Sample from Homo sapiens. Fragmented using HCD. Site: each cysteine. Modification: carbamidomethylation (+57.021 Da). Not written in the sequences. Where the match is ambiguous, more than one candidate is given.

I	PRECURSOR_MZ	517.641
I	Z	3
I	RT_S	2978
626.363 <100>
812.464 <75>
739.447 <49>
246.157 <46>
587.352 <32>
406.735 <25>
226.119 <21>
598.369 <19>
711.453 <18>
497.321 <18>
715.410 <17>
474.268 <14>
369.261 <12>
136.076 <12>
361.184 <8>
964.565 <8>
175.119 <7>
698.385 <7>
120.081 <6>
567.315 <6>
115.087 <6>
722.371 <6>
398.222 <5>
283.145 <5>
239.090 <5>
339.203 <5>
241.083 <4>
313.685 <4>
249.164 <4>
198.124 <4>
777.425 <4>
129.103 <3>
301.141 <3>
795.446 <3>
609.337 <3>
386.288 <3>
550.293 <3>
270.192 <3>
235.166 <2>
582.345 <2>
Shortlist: {"RIVQELPQLLDAR": "high, 99%"}
Monoisotopic mass: 1549.8940 Da; Explained intensity: 88%; Protein match: Neutral cholesterol ester hydrolase 1 (NCEH1, Q6PIU2); Order not fixed by the main ion series: R1-I2
Annotation:
  626.363 b5
  812.464 y7
  739.447 b6
  246.157 y2
  587.352 y5
  406.735 y7++
  226.119 internal PQ
  598.369 a5
  711.453 a6
  497.321 b4
  715.410 y6
  474.268 y4
  369.261 b3
  361.184 y3
  964.565 b8
  175.119 y1
  698.385 y6-NH3
  567.315 internal PQLLD
  398.222 y7-NH3++
  339.203 internal LPQ
  313.685 b5++
  249.164 b4++
  198.124 internal PQ-CO
  609.337 b5-NH3
  270.192 b2